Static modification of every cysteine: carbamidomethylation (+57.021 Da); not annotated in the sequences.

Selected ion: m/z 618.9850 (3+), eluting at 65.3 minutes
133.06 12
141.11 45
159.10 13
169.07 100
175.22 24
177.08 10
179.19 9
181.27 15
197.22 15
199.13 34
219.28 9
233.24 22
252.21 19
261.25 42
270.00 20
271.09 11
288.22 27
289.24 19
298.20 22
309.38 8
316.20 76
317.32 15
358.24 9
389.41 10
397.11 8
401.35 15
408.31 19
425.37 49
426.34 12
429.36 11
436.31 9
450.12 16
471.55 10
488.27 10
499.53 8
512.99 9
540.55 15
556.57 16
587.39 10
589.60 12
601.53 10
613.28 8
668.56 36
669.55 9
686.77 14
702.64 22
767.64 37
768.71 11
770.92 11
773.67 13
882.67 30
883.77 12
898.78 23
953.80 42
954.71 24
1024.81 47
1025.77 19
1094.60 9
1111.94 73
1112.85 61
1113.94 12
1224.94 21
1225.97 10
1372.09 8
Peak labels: [(175.22, "y1 +R"), (425.37, "y3 +HL"), (540.55, "y4 +D"), (668.56, "y5 +Q"), (767.64, "y6 +V"), (882.67, "y7 +D"), (953.80, "y8 +A"), (1024.81, "y9 +A"), (512.99, "y9²⁺"), (1111.94, "y10 +S"), (556.57, "y10²⁺"), (1224.94, "y11 +L"), (1372.09, "y12 +F"), (686.77, "y12²⁺"), (316.20, "b3 +[+42.0106]-SSV"), (199.13, "b2-H2O"), (288.22, "y2 or a3"), (426.34, "y3+i"), (669.55, "y5+i"), (768.71, "y6+i"), (883.77, "y7+i"), (954.71, "y8+i"), (1025.77, "y9+i"), (1112.85, "y10+i"), (1225.97, "y11+i")]
Best candidate: [+42.0106]-SSVPAFLSAADVQDHLR (confidence 99%)
Formula: C81H127N23O27; Error: +3.2 ppm; Intensity explained: 52%; Bonds covered: 12 of 16; Observed mass: 1853.933 Da; Order taken from the database: S1-V3, P4-A5, H15-L16

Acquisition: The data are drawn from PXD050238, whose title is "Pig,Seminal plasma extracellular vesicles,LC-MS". Source organism: Sus scrofa domesticus. Sample conditions: strain: Yorkshire; material: seminal plasma extracellular vesicles; extract: ultracentrifugation-isolated vesicles, urea lysis, FASP trypsin digest. Proteins were cut into peptides with trypsin. Instrument: Orbitrap Fusion, HCD. The fragment scans are low resolution (about ±0.5 m/z).